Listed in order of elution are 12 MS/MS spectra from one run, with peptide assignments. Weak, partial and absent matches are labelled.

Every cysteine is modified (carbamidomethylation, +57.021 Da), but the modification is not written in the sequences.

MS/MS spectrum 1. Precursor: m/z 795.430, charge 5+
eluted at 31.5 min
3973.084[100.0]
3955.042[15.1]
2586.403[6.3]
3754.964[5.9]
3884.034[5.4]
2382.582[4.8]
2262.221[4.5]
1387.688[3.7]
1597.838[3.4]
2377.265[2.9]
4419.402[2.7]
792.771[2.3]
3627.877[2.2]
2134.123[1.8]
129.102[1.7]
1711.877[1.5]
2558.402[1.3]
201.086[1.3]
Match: none found

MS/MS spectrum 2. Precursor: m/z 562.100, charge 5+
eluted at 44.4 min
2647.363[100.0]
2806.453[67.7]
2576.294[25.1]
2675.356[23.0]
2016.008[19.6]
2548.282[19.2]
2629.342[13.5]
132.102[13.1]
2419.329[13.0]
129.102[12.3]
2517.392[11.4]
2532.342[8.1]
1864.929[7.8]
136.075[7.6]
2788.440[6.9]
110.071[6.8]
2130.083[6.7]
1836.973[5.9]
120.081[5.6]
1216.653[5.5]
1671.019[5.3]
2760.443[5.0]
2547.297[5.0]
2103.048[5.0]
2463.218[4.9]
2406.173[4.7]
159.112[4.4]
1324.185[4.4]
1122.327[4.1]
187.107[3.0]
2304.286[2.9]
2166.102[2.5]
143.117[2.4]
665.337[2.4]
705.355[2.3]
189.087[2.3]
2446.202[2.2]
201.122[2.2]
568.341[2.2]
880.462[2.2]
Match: DTHKSEIAHRFKDLGEEHFKGLVL [0.90]
Peak identities: 110.071 = imm H | 120.081 = imm F | 132.102 = y1 | 189.087 = a2 | 665.337 = b17(3+) | 1864.929 = b16 | 2406.173 = b20 | 2446.202 = b21-17 | 2463.218 = b21 | 2576.294 = b22 | 2647.363 = a23 | 2675.356 = b23 | 2806.453 = precursor

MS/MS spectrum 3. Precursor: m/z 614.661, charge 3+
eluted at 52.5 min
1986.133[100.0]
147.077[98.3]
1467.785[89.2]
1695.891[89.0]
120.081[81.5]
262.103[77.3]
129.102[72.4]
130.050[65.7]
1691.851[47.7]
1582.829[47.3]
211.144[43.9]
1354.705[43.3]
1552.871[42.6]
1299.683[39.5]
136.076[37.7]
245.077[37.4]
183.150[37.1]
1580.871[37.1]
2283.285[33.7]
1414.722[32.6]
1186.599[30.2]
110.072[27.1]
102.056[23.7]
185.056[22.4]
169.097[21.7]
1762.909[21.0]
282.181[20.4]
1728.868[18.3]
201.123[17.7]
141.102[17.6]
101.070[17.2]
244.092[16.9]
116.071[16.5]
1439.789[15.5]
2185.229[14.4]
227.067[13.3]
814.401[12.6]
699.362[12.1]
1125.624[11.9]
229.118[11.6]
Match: LPAPEKFVKDIDGGIDQ [0.90]
Peak identities: 101.070 = imm Q | 102.056 = imm E | 120.081 = imm F | 130.050 = y1-17 | 141.102 = internal PA-28 | 147.077 = y1 | 169.097 = internal PA | 183.150 = a2 | 201.123 = internal DI-28 | 211.144 = b2 | 229.118 = internal DI | 244.092 = y2-18 | 245.077 = y2-17 | 262.103 = y2 | 282.181 = b3 | 1125.624 = b10 | 1439.789 = a14 | 1467.785 = b14 | 1552.871 = a15 | 1580.871 = b15 | 1695.891 = b16 | 1728.868 = y16

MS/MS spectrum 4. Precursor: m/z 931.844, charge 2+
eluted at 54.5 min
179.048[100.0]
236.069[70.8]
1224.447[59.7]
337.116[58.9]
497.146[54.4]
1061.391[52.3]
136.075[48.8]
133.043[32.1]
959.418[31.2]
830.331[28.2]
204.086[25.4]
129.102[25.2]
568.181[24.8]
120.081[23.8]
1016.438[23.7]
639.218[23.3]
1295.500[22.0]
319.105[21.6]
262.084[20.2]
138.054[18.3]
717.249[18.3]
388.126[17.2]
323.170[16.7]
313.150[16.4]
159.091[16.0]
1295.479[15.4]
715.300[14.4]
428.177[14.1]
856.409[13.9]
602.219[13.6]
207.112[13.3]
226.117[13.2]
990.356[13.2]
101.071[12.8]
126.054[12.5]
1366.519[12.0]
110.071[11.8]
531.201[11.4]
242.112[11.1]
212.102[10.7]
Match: DPNTCEICAYAACTGC [0.99]
Peak identities: 133.043 = imm C(cam) | 136.075 = imm Y | 179.048 = y1 | 212.102 = internal PN | 236.069 = y2 | 262.084 = internal TC | 313.150 = internal PNT | 319.105 = y3-18 | 337.116 = y3 | 428.177 = b4 | 497.146 = y4 | 568.181 = y5 | 602.219 = internal PNTCE | 639.218 = y6 | 715.300 = internal PNTCEI | 717.249 = b6 | 830.331 = b7 | 990.356 = b8 | 1061.391 = b9 | 1224.447 = b10 | 1295.500 = b11 | 1366.519 = b12

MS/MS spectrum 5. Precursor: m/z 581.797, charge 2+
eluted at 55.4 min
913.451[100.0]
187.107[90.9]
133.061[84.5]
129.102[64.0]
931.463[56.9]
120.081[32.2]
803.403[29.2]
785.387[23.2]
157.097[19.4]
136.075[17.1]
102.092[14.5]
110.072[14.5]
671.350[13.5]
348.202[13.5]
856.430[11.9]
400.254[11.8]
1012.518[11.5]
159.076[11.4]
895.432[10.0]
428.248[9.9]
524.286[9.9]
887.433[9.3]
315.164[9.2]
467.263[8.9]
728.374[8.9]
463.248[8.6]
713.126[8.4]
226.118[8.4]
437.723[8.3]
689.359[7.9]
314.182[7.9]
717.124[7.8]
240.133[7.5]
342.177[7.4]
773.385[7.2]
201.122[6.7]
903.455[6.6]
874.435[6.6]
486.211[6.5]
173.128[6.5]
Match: TGVGLGGFGGAGVGG [0.99]
Peak identities: 120.081 = imm F | 129.102 = internal GV-28 | 133.061 = y2 | 157.097 = internal GV | 159.076 = b2 | 240.133 = b3-18 | 315.164 = b4 | 400.254 = a5 | 428.248 = b5 | 467.263 = b6-18 | 524.286 = b7-18 | 671.350 = b8-18 | 689.359 = b8 | 728.374 = b9-18 | 785.387 = b10-18 | 803.403 = b10 | 856.430 = b11-18 | 874.435 = b11 | 913.451 = b12-18 | 931.463 = b12 | 1012.518 = b13-18

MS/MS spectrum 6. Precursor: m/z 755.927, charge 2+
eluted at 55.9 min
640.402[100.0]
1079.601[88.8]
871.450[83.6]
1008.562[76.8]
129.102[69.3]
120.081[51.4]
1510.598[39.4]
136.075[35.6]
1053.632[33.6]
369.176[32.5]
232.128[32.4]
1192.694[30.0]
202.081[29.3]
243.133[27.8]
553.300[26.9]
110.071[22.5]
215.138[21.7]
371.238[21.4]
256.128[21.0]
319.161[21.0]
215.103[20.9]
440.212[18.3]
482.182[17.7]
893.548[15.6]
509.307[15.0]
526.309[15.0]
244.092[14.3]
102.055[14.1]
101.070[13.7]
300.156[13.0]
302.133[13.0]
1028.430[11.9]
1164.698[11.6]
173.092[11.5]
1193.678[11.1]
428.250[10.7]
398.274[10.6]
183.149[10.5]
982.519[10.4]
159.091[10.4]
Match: LEGKVLPGVDALSNV [0.99]
Peak identities: 102.055 = imm E | 202.081 = internal SN | 215.103 = y2-17 | 215.138 = a2 | 232.128 = y2 | 243.133 = b2 | 300.156 = b3 | 302.133 = y3-17 | 319.161 = y3 | 369.176 = internal PGVD | 398.274 = internal GKVL | 428.250 = b4 | 440.212 = internal PGVDA | 509.307 = b5-18 | 553.300 = internal PGVDAL | 640.402 = b6 | 871.450 = y9 | 893.548 = b9 | 1008.562 = b10 | 1079.601 = b11 | 1164.698 = a12 | 1192.694 = b12 | 1193.678 = y12-18

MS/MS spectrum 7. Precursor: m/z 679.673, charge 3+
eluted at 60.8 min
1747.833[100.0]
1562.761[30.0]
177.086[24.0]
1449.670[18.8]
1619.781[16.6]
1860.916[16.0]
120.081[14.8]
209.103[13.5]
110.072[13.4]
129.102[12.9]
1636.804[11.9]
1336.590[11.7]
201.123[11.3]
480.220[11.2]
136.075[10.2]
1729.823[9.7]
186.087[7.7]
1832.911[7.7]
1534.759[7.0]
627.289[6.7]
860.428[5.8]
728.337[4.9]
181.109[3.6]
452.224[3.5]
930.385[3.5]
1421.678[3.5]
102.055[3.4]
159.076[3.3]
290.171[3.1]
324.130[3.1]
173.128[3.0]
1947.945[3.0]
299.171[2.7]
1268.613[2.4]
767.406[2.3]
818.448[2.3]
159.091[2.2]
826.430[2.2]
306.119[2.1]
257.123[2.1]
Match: HADGVFTSDYSRLLGQISA [0.99]
Peak identities: 110.072 = imm H | 120.081 = imm F | 136.075 = imm Y | 159.076 = y2-18 | 173.128 = internal IS-28 | 177.086 = y2 | 181.109 = a2 | 186.087 = internal GQ | 201.123 = internal IS | 209.103 = b2 | 290.171 = y3 | 299.171 = internal LGQ | 306.119 = b3-18 | 324.130 = b3 | 452.224 = a5 | 480.220 = b5 | 627.289 = b6 | 728.337 = b7 | 930.385 = b9 | 1336.590 = b12 | 1421.678 = a13 | 1449.670 = b13 | 1534.759 = a14 | 1562.761 = b14 | 1619.781 = b15 | 1729.823 = b16-18 | 1747.833 = b16 | 1860.916 = b17 | 1947.945 = b18

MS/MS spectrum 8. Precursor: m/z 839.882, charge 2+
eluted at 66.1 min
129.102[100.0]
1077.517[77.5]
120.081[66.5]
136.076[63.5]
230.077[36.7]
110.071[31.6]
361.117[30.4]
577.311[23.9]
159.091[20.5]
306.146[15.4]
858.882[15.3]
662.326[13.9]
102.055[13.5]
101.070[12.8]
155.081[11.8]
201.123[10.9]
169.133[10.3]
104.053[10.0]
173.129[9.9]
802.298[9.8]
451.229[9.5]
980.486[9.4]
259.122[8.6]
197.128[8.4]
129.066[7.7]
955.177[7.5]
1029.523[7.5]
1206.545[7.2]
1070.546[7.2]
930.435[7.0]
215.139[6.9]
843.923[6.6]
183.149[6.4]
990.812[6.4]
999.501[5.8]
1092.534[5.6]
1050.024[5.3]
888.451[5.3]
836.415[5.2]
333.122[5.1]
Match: no reliable match

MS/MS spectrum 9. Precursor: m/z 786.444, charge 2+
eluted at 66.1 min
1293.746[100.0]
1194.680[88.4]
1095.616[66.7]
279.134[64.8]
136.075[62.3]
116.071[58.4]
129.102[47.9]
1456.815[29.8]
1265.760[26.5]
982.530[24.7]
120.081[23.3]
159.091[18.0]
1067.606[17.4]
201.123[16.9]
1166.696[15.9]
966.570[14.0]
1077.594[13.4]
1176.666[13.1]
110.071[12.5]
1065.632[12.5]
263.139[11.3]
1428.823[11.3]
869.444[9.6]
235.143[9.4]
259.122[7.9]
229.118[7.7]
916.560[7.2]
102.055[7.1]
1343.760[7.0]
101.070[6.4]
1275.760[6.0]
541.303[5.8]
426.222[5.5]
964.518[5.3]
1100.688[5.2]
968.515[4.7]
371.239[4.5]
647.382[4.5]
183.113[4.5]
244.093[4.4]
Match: EVGGEALGRLLVVYP [0.99]
Peak identities: 102.055 = a1 | 116.071 = y1 | 136.075 = imm Y | 201.123 = a2 | 229.118 = b2 | 235.143 = internal VY-28 | 244.093 = internal GGE | 263.139 = internal VY | 279.134 = y2 | 426.222 = b9-18(2+) | 647.382 = b13(2+) | 869.444 = b9 | 916.560 = y8 | 964.518 = b10-18 | 982.530 = b10 | 1077.594 = b11-18 | 1095.616 = b11 | 1100.688 = y10 | 1176.666 = b12-18 | 1194.680 = b12 | 1265.760 = a13 | 1293.746 = b13 | 1343.760 = y13 | 1428.823 = a14 | 1456.815 = b14

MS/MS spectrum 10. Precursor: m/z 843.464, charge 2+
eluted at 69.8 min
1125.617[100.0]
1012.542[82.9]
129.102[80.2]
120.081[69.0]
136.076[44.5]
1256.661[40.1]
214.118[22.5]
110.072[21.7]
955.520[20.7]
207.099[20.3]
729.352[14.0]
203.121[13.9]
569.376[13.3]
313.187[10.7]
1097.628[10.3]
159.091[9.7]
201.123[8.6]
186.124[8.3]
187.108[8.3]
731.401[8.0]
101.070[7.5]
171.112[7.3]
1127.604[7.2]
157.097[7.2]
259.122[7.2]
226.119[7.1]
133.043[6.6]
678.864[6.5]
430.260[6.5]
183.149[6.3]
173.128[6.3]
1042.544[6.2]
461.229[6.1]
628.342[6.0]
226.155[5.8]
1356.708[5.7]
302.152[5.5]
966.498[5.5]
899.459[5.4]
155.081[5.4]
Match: DVGSNKGAIIGLMVGGVV [0.90]
Peak identities: 187.108 = a2 | 214.118 = internal VGG | 302.152 = internal GLM | 313.187 = y4-18 | 430.260 = y5 | 729.352 = b8 | 731.401 = y8 | 955.520 = b10 | 1012.542 = b11 | 1097.628 = a12 | 1125.617 = b12 | 1256.661 = b13

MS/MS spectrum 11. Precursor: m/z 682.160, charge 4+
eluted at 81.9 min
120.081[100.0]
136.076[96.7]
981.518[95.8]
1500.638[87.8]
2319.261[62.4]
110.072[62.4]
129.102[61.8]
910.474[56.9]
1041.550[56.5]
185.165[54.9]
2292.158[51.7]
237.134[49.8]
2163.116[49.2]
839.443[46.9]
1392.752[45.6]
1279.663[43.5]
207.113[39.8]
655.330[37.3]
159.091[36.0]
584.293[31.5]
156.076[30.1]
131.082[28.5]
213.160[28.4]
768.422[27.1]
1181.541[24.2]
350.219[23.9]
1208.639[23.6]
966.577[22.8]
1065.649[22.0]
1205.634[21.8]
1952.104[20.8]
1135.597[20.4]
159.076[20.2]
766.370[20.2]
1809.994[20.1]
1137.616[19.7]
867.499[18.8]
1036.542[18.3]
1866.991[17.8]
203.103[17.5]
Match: no reliable match

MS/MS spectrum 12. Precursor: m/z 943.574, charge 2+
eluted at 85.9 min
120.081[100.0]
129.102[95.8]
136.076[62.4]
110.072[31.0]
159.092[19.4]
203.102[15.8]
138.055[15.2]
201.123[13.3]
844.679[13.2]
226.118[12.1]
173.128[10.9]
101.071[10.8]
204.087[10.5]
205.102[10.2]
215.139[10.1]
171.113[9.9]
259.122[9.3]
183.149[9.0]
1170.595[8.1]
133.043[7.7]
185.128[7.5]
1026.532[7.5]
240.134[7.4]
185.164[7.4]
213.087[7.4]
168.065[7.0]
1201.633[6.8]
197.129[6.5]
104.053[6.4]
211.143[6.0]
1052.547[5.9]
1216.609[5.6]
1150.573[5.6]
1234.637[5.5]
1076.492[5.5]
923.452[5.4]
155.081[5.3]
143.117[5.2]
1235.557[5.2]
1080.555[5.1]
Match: unknown

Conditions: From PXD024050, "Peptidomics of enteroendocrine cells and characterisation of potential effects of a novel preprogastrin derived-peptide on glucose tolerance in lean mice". This sample is of Mus musculus origin. The peptides were analyzed without enzymatic digestion. Instrument for these spectra: Q Exactive.